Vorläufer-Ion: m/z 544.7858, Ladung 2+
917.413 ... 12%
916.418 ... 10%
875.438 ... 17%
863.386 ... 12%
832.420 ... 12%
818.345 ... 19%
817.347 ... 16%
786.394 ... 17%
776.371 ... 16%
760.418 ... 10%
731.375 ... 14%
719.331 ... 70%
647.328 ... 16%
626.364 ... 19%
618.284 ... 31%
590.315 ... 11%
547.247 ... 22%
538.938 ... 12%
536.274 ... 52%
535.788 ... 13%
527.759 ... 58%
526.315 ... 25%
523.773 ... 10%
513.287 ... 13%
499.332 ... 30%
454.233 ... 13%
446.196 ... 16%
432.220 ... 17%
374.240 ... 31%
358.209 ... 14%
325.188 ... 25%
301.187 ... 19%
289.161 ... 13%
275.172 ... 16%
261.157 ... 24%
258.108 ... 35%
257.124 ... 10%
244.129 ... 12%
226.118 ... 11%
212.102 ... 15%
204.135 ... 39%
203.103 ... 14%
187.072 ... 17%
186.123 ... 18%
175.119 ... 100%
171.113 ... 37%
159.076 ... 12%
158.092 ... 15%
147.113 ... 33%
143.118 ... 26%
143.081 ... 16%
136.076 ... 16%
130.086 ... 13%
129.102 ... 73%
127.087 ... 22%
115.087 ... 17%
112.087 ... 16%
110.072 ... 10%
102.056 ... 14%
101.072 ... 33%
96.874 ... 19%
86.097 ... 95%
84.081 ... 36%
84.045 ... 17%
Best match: (cam)-RVEALC(cam)QR (prob. 70%)
What each peak is: immonium E-18 84.05; immonium L/I 86.10; immonium Q 101.07; immonium E 102.06; immonium R-17 112.09; y1-17 158.09; y1 175.12; b4 513.29; p-18^2+ 535.79; p-17^2+ 536.27; b5 626.36; y5 647.33; y6 776.37; b6 786.39; y7 875.44

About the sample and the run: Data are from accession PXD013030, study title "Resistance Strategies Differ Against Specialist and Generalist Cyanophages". Sample details: organism: Synechococcus; treatment: cyanophage infection. The proteins underwent trypsin digestion. Tandem mass spectra were obtained on Q Exactive by means of HCD fragmentation.